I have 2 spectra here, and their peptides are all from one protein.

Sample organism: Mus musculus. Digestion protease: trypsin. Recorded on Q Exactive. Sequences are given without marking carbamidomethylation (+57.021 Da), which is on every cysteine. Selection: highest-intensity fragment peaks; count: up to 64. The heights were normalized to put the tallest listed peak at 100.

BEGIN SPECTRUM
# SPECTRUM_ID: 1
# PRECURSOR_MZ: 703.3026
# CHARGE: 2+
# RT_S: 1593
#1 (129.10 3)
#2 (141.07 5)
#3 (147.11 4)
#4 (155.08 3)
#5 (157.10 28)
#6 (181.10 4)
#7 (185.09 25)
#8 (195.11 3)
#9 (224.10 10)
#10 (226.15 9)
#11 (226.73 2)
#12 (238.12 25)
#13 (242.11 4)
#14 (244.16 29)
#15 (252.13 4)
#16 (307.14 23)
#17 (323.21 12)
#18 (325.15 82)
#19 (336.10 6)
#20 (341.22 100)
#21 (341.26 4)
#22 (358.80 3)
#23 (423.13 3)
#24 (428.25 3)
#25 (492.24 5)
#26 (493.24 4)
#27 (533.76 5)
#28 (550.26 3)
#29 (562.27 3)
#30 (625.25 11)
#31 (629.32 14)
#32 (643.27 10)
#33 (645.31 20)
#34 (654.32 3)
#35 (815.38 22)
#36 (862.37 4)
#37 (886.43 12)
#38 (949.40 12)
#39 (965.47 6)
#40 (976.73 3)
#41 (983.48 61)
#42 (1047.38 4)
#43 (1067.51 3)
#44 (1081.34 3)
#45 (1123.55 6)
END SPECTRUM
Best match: SPGT[+79.9663]PAGEGSGSPPK 99%
Peak assignments: 147.11 y1 | 244.16 y2 | 341.22 y3 | 428.25 y4 | 629.32 y7 | 815.38 y9 | 886.43 y10 | 983.48 y11 | 492.24 y11 2+ | 185.09 b2 | 242.11 b3 | 423.13 b4 | 129.10 y1-H2O | 226.15 y2-H2O | 323.21 y3-H2O | 965.47 y11-H2O | 533.76 y12-H3PO4 2+ | 1123.55 y13-H3PO4 | 562.27 y13-H3PO4 2+ | 224.10 b3-H2O | 325.15 b4-H3PO4 | 493.24 b6-H3PO4 | 550.26 b7-H3PO4 | 1047.38 b12-H2O | 157.10 a2 | 654.32 prec-H3PO4 2+ | 155.08 internal-PG | 195.11 internal-PP | 336.10 internal-PGT[+79.9663]

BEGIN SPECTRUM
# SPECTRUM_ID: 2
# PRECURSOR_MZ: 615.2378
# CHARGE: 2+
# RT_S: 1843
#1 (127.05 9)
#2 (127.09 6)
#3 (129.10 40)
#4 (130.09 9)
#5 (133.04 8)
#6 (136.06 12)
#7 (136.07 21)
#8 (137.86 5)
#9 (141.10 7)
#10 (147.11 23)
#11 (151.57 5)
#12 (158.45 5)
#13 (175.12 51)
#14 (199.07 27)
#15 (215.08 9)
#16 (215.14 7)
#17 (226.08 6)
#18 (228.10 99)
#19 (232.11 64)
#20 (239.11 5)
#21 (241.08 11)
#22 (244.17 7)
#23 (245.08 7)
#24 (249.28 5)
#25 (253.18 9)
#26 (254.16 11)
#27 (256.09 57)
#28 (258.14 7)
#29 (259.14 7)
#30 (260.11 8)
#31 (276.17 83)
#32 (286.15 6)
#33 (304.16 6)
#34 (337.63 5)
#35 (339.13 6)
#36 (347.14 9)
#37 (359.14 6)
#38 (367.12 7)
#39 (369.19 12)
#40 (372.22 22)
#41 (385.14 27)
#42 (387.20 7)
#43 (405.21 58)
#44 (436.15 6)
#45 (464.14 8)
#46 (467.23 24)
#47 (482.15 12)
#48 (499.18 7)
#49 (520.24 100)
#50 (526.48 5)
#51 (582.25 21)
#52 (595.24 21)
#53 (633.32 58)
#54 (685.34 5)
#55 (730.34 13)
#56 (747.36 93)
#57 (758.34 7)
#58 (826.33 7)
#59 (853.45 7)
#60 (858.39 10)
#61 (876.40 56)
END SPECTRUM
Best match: GS[+79.9663]EENLDETR 99%
Peak assignments: 175.12 y1 | 276.17 y2 | 405.21 y3 | 520.24 y4 | 633.32 y5 | 747.36 y6 | 876.40 y7 | 259.14 y2-NH3 | 387.20 y3-H2O | 730.34 y6-NH3 | 858.39 y7-H2O | 127.05 b2-H3PO4 | 256.09 b3-H3PO4 | 385.14 b4-H3PO4 | 499.18 b5-H3PO4 | 245.08 internal-DE

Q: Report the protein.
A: Alpha-adducin (Add1, Q9QYC0).

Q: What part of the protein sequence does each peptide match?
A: SPGTPAGEGSGSPPK (355-369), GSEENLDETR (585-594).

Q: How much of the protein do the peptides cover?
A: 25 of its 735 residues (3%).